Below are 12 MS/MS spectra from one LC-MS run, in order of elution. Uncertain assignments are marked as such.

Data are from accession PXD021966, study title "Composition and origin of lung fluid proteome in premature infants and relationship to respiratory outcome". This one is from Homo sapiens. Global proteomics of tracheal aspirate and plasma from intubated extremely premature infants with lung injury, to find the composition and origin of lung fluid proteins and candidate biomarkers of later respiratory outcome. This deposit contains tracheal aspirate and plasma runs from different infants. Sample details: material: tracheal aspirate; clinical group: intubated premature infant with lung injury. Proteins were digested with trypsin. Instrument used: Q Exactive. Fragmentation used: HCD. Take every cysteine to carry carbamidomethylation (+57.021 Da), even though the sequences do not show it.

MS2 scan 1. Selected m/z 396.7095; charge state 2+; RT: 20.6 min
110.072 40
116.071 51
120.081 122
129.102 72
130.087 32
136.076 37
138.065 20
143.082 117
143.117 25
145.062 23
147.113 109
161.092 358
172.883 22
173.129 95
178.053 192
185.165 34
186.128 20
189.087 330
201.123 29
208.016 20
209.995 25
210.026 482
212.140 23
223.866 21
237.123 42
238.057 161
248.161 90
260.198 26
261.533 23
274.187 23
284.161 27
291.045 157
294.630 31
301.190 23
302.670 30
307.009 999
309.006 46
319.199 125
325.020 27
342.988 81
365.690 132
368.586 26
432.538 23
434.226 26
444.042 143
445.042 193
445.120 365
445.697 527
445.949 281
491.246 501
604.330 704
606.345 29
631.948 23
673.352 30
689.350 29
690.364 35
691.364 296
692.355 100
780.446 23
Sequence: TSLGDATK
Probability correct: 0.99
Not ruled out: none
Mods: none; Cleavages seen: 7 of 7; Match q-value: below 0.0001; Source protein: Hemoglobin subunit gamma-1 (HBG1, P69891); Species: Homo sapiens; Observed mass: 791.404 Da; Residues the ladder does not order: none
Fragment matches: 129.102 [y(1)-H2O+]; 130.087 [y(1)-NH3+]; 147.113 [y(1)+]; 161.092 [a(2)+]; 189.087 [b(2)+]; 237.123 [y(5)-H2O++]; 248.161 [y(2)+]; 284.161 [b(3)-H2O+]; 301.190 [y(3)-H2O+]; 302.670 [y(6)++]; 319.199 [y(3)+]; 434.226 [y(4)+]; 491.246 [y(5)+]; 604.330 [y(6)+]; 673.352 [y(7)-H2O+]; 691.364 [y(7)+]

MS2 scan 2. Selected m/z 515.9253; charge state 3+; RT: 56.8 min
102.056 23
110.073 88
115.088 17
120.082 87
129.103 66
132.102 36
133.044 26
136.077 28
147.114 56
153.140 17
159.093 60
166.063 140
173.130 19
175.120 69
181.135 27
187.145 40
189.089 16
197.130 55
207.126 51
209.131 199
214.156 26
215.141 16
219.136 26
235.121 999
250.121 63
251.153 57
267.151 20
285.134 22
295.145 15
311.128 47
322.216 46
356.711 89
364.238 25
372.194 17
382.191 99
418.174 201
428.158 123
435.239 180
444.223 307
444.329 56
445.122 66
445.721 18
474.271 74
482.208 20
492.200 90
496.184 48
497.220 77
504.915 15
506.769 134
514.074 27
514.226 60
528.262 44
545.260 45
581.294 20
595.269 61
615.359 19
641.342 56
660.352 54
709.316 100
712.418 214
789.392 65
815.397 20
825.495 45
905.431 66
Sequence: NYLHIPVNCPYR
Probability correct: 0.85
Not ruled out: none
Mods: only the fixed ones; Cleavages seen: 6 of 11; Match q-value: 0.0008; Source protein: Catalase (CAT, P04040); Species: Homo sapiens; Observed mass: 1544.754 Da; Residues the ladder does not order: N1-H4, P6-V7, P10-Y11
Fragment matches: 110.073 [imm H]; 133.044 [imm C(cam)]; 136.077 [imm Y]; 175.120 [y(1)+]; 250.121 [a(2)+]; 435.239 [y(3)+]; 528.262 [b(4)+]; 595.269 [y(4)+]; 641.342 [b(5)+]; 709.316 [y(5)+]; 905.431 [y(7)+]

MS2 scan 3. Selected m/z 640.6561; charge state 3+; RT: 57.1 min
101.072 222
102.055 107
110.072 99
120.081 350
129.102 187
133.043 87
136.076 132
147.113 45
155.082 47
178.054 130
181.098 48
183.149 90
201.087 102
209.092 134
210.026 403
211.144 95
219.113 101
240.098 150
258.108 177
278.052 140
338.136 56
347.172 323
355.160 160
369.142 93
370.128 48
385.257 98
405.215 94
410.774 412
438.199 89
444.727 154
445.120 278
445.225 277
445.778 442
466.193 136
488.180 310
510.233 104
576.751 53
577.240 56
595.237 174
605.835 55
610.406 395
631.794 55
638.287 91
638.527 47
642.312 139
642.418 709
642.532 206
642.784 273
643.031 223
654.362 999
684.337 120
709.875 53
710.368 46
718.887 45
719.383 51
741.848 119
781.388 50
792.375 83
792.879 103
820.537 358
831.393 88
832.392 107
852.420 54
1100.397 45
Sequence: EPEQEPGMSDPLPKPLR
Probability correct: 0.90
Not ruled out: none
Mods: none; Cleavages seen: 6 of 16; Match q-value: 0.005; Source protein: Pulmonary surfactant-associated protein B (SFTPB, P07988); Species: Homo sapiens; Observed mass: 1918.946 Da; Residues the ladder does not order: E1-Q4, G7-D10, P11-L12, P13-K14, P15-R17
Fragment matches: 101.072 [imm Q]; 102.055 [a(1)+]; 209.092 [b(2)-H2O+]; 338.136 [b(3)-H2O+]; 355.160 [int. PEQ]; 385.257 [y(3)+]; 410.774 [y(7)++]; 466.193 [b(4)-H2O+]; 488.180 [int. PGMSD]; 595.237 [b(5)-H2O+]; 605.835 [y(11)++]; 610.406 [y(5)+]; 654.362 [y(12)++]; 709.875 [y(13)-H2O++]; 710.368 [y(13)-NH3++]; 718.887 [y(13)++]; 719.383 [y(13)++ 13C]; 820.537 [y(7)+]

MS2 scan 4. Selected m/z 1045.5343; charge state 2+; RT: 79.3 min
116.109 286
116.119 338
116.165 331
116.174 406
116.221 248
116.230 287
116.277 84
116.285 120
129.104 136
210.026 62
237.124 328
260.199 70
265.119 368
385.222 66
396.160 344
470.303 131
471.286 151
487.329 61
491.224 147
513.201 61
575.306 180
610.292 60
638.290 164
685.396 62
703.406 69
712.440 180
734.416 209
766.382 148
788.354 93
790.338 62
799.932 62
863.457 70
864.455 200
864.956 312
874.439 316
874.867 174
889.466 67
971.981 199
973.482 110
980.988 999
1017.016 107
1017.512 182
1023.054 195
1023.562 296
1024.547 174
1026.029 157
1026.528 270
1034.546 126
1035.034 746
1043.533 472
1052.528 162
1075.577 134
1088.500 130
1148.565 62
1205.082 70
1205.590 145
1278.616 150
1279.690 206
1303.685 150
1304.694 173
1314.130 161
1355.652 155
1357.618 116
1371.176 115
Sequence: YTIMVDKYIPNISMCLK via the M+1 peak
Probability correct: 0.30
Not ruled out: none
Observed mass: 2089.054 Da (M+1 peak)
Fragment matches: 129.104 [y(1)-H2O+]; 237.124 [a(2)+]; 260.199 [y(2)+]; 265.119 [b(2)+]; 491.224 [b(4)-H2O+]; 638.290 [y(5)+]; 971.981 [b(16)++]; 1075.577 [y(9)+]

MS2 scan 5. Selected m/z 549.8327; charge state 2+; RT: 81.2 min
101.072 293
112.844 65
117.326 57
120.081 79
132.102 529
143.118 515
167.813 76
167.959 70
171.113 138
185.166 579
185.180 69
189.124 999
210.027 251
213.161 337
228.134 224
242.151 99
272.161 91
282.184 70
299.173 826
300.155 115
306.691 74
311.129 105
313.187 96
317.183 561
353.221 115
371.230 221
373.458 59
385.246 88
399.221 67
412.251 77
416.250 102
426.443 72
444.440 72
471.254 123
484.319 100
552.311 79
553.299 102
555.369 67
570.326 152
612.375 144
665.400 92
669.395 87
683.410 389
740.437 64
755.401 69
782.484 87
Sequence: VLSALQAVQGL
Probability correct: 0.99
Not ruled out: none
Mods: none; Cleavages seen: 8 of 10; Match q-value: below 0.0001; Source protein: Angiotensinogen (AGT, P01019); Species: Homo sapiens; Observed mass: 1097.651 Da; Residues the ladder does not order: V1-L2, S3-A4
Fragment matches: 101.072 [imm Q]; 132.102 [y(1)+]; 171.113 [y(2)-H2O+]; 185.166 [a(2)+]; 189.124 [y(2)+]; 213.161 [b(2)+]; 228.134 [int. VQ]; 242.151 [int. LQ]; 272.161 [int. LSA]; 282.184 [b(3)-H2O+]; 299.173 [y(3)-H2O+]; 300.155 [y(3)-NH3+]; 313.187 [int. ALQ]; 317.183 [y(3)+]; 353.221 [b(4)-H2O+]; 371.230 [b(4)+]; 385.246 [int. LSAL]; 399.221 [y(4)-NH3+]; 416.250 [y(4)+]; 484.319 [b(5)+]; 612.375 [b(6)+]; 665.400 [b(7)-H2O+]; 683.410 [b(7)+]; 782.484 [b(8)+]

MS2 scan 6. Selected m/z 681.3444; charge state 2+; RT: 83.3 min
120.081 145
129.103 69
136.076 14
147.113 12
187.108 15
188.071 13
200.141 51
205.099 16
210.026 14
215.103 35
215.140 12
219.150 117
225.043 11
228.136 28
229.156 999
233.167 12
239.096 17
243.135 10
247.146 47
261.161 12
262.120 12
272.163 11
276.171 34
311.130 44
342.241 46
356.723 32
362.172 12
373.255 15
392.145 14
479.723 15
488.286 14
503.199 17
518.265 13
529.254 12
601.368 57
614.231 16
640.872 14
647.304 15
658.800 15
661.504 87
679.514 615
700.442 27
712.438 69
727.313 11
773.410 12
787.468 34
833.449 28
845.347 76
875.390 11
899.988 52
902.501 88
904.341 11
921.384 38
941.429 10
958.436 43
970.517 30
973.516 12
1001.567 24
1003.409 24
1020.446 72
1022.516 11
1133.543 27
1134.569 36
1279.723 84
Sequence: FLEQECNVLPL
Probability correct: 0.99
Not ruled out: none
Mods: only the fixed ones; Cleavages seen: 6 of 10; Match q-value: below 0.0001; Source protein: Pulmonary surfactant-associated protein B (SFTPB, P07988); Species: Homo sapiens; Observed mass: 1360.674 Da; Residues the ladder does not order: F1-L2, E3-Q4, C6-N7, P10-L11
Fragment matches: 120.081 [imm F]; 229.156 [y(2)+]; 233.167 [a(2)+]; 261.161 [b(2)+]; 342.241 [y(3)+]; 503.199 [int. ECNV]; 518.265 [b(4)+]; 647.304 [b(5)+]; 921.384 [b(7)+]; 1020.446 [b(8)+]; 1133.543 [b(9)+]

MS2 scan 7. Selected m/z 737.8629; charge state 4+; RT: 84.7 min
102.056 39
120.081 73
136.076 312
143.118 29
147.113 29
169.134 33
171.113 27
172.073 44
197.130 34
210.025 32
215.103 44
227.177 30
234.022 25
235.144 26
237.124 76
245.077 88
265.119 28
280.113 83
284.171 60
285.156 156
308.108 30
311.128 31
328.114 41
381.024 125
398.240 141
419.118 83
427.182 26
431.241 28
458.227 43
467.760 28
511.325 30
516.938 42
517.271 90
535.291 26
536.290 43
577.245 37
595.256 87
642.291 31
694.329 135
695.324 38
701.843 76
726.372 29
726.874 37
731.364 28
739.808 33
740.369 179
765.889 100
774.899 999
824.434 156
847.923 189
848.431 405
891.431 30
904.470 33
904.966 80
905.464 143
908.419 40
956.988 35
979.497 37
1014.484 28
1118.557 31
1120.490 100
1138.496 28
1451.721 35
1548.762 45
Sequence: CFSSLVVDETYVPPAFSDDKFIFHK
Probability correct: 0.99
Not ruled out: none
Mods: only the fixed ones; Cleavages seen: 12 of 24; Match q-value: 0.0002; Source protein: Alpha-fetoprotein (AFP, P02771); Species: Homo sapiens; Observed mass: 2947.422 Da; Residues the ladder does not order: C1-F2, S3-L5, V7-D8, E9-T10, P14-D18, D19-I22
Fragment matches: 102.056 [imm E]; 120.081 [imm F]; 136.076 [imm Y]; 147.113 [y(1)+]; 169.134 [int. VP-CO]; 197.130 [int. VP]; 215.103 [int. VD]; 237.124 [int. TY-CO]; 245.077 [int. DE]; 265.119 [int. TY]; 280.113 [a(2)+]; 284.171 [y(2)+]; 308.108 [b(2)+]; 431.241 [y(3)+]; 467.760 [y(7)++]; 516.938 [y(13)+++]; 577.245 [b(5)-H2O+]; 595.256 [b(5)+]; 694.329 [b(6)+]; 726.372 [y(12)++]; 726.874 [y(12)++ 13C]; 765.889 [y(13)-H2O++]; 774.899 [y(13)++]; 824.434 [y(14)++]; 908.419 [b(8)+]; 1118.557 [y(9)-H2O+]; 1120.490 [b(10)-H2O+]; 1138.496 [b(10)+]; 1451.721 [y(12)+]; 1548.762 [y(13)+]

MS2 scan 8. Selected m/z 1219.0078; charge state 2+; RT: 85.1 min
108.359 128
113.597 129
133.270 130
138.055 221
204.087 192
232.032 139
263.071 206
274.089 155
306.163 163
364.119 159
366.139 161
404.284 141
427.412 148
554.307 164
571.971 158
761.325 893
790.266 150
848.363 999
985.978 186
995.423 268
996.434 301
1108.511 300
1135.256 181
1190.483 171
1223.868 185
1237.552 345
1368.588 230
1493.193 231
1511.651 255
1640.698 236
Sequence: M(+15.99)DTPSSYEAAMELFSPDQDMR
Probability correct: 0.90
Not ruled out: none
Mods: oxidation on M1; Cleavages seen: 9 of 20; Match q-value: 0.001; Source protein: Uteroglobin (SCGB1A1, P11684); Species: Homo sapiens; Observed mass: 2436.001 Da; Residues the ladder does not order: M1-D2, P4-A10, P16-D19, M20-R21
Fragment matches: 263.071 [b(2)+]; 306.163 [y(2)+]; 364.119 [b(3)+]; 761.325 [y(6)+]; 848.363 [y(7)+]; 995.423 [y(8)+]; 996.434 [y(8)+ 13C]; 1108.511 [y(9)+]; 1237.552 [y(10)+]; 1368.588 [y(11)+]

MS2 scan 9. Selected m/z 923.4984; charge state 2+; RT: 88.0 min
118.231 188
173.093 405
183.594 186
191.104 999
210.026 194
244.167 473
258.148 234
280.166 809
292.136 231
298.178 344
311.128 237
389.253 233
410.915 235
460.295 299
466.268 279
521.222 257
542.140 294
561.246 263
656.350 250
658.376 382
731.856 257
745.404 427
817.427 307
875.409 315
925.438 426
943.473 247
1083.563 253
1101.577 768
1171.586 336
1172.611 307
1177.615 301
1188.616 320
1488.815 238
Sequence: SSTSPTTNVLLSPLSVATA
Probability correct: 0.90
Not ruled out: none
Mods: none; Cleavages seen: 5 of 18; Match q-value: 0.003; Source protein: Pigment epithelium-derived factor (SERPINF1, P36955); Species: Homo sapiens; Observed mass: 1844.982 Da; Residues the ladder does not order: S1-T6, T7-V9, P13-A17, T18-A19
Fragment matches: 173.093 [y(2)-H2O+]; 191.104 [y(2)+]; 280.166 [int. LSP-H2O]; 298.178 [int. LSP]; 561.246 [b(6)+]; 658.376 [y(7)+]; 745.404 [y(8)+]; 875.409 [b(9)+]; 1083.563 [b(11)-H2O+]; 1101.577 [b(11)+]; 1171.586 [b(12)-NH3+]; 1188.616 [b(12)+]

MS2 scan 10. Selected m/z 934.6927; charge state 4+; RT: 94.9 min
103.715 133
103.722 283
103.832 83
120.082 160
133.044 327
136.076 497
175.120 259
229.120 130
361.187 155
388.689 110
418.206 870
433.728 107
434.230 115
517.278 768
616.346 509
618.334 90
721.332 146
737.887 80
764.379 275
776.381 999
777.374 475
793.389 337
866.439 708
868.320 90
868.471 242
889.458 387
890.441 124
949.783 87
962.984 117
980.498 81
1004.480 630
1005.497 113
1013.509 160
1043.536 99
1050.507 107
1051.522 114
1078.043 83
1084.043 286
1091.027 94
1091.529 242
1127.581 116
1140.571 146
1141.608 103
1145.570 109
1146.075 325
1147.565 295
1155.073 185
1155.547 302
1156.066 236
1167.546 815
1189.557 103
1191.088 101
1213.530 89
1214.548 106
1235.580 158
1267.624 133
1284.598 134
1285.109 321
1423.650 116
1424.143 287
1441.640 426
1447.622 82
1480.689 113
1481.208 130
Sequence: LDGPFAVCHDTLDPRPFLEQCVYDLCVVGGER via the M+1 peak
Probability correct: 0.25
Not ruled out: LDGPFAVCHDTLDPRPFLEQ(+0.98)CVYDLCVVGGER - 0.10
Observed mass: 3734.742 Da (M+1 peak)
Fragment matches for the leading candidate: 120.082 [imm F]; 133.044 [imm C(cam)]; 136.076 [imm Y]; 175.120 [y(1)+]; 229.120 [b(2)+]; 361.187 [y(3)+]; 388.689 [y(7)++]; 418.206 [y(4)+]; 517.278 [y(5)+]; 616.346 [y(6)+]; 721.332 [b(13)++]; 776.381 [y(7)+]; 889.458 [y(8)+]; 1004.480 [y(9)+]; 1091.027 [b(19)++]; 1091.529 [b(19)++ 13C]; 1147.565 [y(19)++]; 1155.073 [b(20)++]; 1167.546 [y(10)+]; 1213.530 [b(11)+]; 1284.598 [b(22)++]; 1285.109 [b(22)++ 13C]; 1423.650 [b(24)++]; 1424.143 [b(24)++ 13C]; 1441.640 [b(13)+]

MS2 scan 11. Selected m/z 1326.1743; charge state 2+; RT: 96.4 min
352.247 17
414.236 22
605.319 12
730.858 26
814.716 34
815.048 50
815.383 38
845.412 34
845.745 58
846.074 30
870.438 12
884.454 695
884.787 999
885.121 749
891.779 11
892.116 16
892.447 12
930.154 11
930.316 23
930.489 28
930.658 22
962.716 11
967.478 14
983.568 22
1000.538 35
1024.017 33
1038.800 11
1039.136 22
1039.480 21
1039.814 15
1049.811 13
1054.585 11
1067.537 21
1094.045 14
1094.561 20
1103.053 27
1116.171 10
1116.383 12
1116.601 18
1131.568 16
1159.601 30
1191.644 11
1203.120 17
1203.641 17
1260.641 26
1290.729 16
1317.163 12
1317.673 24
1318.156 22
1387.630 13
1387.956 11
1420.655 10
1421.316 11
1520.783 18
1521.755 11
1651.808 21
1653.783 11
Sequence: KVADALTNAVAHVDDMPNALSALSDL
Probability correct: 0.90
Not ruled out: none
Mods: none; Cleavages seen: 14 of 25; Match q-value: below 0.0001; Source protein: Hemoglobin subunit alpha (HBA1, P69905); Species: Homo sapiens; Observed mass: 2650.334 Da; Residues the ladder does not order: K1-D4, A5-V10, P17-A19
Fragment matches: 414.236 [b(4)+]; 605.319 [y(6)+]; 967.478 [b(19)++]; 983.568 [b(10)+]; 1000.538 [y(10)+]; 1024.017 [b(20)++]; 1054.585 [b(11)+]; 1067.537 [b(21)++]; 1094.045 [b(22)-H2O++]; 1094.561 [b(22)-NH3++]; 1103.053 [b(22)++]; 1131.568 [y(11)+]; 1159.601 [b(23)++]; 1191.644 [b(12)+]; 1203.120 [b(24)++]; 1260.641 [b(25)++]; 1290.729 [b(13)+]; 1317.163 [p-H2O++]; 1317.673 [p-NH3++]; 1520.783 [b(15)+]; 1651.808 [b(16)+]

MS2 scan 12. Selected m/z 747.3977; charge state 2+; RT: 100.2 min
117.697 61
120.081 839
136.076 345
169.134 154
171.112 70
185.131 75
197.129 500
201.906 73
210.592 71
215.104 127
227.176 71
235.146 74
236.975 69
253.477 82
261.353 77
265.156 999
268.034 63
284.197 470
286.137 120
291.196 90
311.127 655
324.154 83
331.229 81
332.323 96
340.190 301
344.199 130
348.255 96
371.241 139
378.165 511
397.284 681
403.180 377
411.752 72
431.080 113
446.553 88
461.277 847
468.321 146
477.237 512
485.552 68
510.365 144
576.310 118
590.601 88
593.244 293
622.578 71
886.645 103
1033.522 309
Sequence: DVYVVTDQIPVFV
Probability correct: 0.99
Not ruled out: none
Mods: none; Cleavages seen: 6 of 12; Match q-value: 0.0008; Source protein: Transmembrane glycoprotein NMB (GPNMB, Q14956); Species: Homo sapiens; Observed mass: 1492.781 Da; Residues the ladder does not order: D1-V2, T6-I9, P10-V11, F12-V13
Fragment matches: 120.081 [imm F]; 136.076 [imm Y]; 169.134 [int. PV-CO]; 197.129 [int. PV]; 215.104 [b(2)+]; 265.156 [y(2)+]; 344.199 [int. PVF]; 378.165 [b(3)+]; 461.277 [y(4)+]; 477.237 [b(4)+]; 576.310 [b(5)+]; 1033.522 [b(9)+]